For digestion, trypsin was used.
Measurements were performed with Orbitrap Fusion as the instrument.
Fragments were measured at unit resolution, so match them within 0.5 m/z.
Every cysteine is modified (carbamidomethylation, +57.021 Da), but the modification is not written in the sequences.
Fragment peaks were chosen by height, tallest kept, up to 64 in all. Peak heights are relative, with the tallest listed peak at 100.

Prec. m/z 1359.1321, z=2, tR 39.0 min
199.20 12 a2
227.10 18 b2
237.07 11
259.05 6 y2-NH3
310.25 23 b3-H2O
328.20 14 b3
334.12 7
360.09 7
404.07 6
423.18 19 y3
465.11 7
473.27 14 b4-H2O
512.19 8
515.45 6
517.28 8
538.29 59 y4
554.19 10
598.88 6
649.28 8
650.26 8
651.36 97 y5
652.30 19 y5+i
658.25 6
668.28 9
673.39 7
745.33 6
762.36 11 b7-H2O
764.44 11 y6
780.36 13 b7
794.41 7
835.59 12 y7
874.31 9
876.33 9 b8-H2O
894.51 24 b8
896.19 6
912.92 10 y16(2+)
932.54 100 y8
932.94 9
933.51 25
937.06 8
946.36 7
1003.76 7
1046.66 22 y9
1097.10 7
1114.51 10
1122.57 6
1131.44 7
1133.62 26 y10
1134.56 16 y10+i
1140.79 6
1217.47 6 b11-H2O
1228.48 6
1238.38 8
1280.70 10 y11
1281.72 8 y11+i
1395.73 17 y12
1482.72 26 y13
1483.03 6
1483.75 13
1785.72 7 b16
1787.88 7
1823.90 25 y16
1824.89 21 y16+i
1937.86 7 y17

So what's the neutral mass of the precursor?
2716.250 Da, the result of (m/z minus 1.00728) times 2.

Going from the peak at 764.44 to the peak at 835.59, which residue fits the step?
Difference 71.15, in line with alanine (A) (residue mass 71.04).

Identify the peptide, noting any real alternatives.
  IITYSSDNPDESDFSNPAIIDFEK | 99%

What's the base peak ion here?
m/z 932.54 is assigned as y8, that is, the last 8 residues (PAIIDFEK), charge 1+.

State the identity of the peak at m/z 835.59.
At m/z 835.59: y7, corresponding to the last 7 residues (AIIDFEK), charge 1+.